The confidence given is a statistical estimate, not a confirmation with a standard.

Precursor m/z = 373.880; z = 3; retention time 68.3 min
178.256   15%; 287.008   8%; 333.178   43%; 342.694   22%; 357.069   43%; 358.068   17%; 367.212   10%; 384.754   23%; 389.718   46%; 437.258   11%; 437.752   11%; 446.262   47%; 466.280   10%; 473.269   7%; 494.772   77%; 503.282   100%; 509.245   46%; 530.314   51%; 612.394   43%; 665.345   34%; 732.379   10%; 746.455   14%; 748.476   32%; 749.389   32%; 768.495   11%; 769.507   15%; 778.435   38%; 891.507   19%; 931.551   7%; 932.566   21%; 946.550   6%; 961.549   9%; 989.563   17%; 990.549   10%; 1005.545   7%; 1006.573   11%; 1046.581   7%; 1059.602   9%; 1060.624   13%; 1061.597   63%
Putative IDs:
1) DGYRRILNL (very strong)
Molecular formula: C49H82N16O14; Theoretical neutral mass: 1118.6196 Da; Matched intensity: 59%; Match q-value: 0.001; Protein match: General transcription factor 3C polypeptide 3 (GTF3C3, Q9Y5Q9); Position in protein: 272-280; Taxon: Homo sapiens
Assigned peaks: c5(2+) (333.178); z6(2+) (384.754); c6(2+) (389.718); b7(2+) (437.752); c7(2+) (446.262); z7(2+) (466.280); b8(2+) (494.772); c8(2+) (503.282); c4 (509.245); z5 (612.394); c5 (665.345); z6 (768.495); z6+H (769.507); c6 (778.435); c7 (891.507); z7 (931.551); z7+H (932.566); c8 (1005.545)

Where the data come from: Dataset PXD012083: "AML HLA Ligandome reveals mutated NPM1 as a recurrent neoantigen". Origin (species): Homo sapiens. Was there a digestion step? No, the peptides were measured without protease treatment. Fragmentation mode: EThcD.